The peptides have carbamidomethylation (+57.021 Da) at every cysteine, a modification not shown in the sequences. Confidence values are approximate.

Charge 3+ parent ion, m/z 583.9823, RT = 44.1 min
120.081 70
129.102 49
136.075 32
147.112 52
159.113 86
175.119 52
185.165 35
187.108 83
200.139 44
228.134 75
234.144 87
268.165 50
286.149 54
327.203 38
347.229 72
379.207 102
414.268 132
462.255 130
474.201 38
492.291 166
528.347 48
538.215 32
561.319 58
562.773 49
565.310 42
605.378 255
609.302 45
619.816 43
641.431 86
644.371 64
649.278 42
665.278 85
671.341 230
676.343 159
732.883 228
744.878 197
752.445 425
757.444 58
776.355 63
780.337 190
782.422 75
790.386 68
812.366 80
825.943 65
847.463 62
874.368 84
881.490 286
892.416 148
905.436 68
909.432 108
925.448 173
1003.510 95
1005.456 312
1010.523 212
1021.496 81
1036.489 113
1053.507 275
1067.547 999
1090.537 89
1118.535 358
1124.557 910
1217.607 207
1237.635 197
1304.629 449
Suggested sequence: VSVLNIAQINDVDLSK plus a sodium ion in place of a proton (+21.982 Da), site not determined, fairly confident, 90%
Observed mass: 1748.925 Da
Explained peaks:
120.081 70 none
129.102 49 y1-18
136.075 32 none
147.112 52 y1
159.113 86 a2
175.119 52 none
185.165 35 none
187.108 83 b2
200.139 44 none
228.134 75 none
234.144 87 y2
268.165 50 b3-18
286.149 54 none
327.203 38 int VLN
347.229 72 y3
379.207 102 none
414.268 132 none
462.255 130 y4
474.201 38 none
492.291 166 none
528.347 48 none
538.215 32 none
561.319 58 y5
562.773 49 y10^2
565.310 42 none
605.378 255 none
609.302 45 none
619.816 43 none
641.431 86 none
644.371 64 none
649.278 42 none
665.278 85 none
671.341 230 none
676.343 159 y12^2
732.883 228 y13^2
744.878 197 none
752.445 425 none
757.444 58 none
776.355 63 none
780.337 190 none
782.422 75 y14^2
790.386 68 none
812.366 80 y7
825.943 65 y15^2
847.463 62 none
874.368 84 none
881.490 286 none
892.416 148 none
905.436 68 none
909.432 108 none
925.448 173 y8
1003.510 95 none
1005.456 312 none
1010.523 212 none
1021.496 81 none
1036.489 113 y9-17
1053.507 275 y9
1067.547 999 none
1090.537 89 none
1118.535 358 none
1124.557 910 y10
1217.607 207 none
1237.635 197 y11
1304.629 449 none

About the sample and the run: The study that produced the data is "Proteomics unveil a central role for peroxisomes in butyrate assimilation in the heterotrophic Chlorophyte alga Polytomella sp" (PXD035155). The sample was sourced from Polytomella sp. SAG 198.80. Conditions of this sample: strain: SAG 198.80; material: cells; medium: HBP medium with butyrate (1 gC/L); time: exponential growth phase. The proteins were cleaved with trypsin. Which instrument? Q Exactive HF.